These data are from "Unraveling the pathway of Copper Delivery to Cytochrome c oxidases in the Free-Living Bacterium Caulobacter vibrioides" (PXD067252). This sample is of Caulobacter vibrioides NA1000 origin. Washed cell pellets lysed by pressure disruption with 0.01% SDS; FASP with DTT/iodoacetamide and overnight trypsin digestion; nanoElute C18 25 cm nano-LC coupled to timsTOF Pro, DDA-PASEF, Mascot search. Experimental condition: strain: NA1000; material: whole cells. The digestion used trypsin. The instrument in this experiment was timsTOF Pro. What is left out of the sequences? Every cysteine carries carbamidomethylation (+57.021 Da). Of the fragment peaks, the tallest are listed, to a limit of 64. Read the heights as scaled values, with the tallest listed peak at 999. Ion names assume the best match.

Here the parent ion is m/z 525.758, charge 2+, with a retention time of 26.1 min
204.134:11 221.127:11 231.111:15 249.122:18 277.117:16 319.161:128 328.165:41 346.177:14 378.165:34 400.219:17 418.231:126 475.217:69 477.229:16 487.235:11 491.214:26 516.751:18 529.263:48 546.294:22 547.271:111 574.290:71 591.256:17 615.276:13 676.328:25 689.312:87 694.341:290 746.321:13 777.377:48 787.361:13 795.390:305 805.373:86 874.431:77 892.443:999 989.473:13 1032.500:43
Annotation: 204.134 y2, 221.127 int(TF-28), 231.111 int(TF-18), 249.122 int(TF), 277.117 int(FE), 319.161 y3, 328.165 int(PTF-18), 346.177 int(PTF), 378.165 int(TFE), 400.219 y4-18, 418.231 y4, 475.217 int(PTFE), 491.214 int(FEVN(deam)), 516.751 p-18^2+, 529.263 y5-18, 547.271 y5, 574.290 int(PTFEV), 615.276 b6-18, 676.328 y6-18, 689.312 int(PTFEVN(deam)), 694.341 y6, 777.377 y7-18, 795.390 y7, 874.431 y8-18, 892.443 y8
Interpretation: GTPTFEVN(deam)GK (very high)
Elemental formula: C46H71N11O17
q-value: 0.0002
Protein match: Thiol:disulfide interchange protein dsbA (CCNA_00379, A0A0H3C562)
Protein positions: 171-180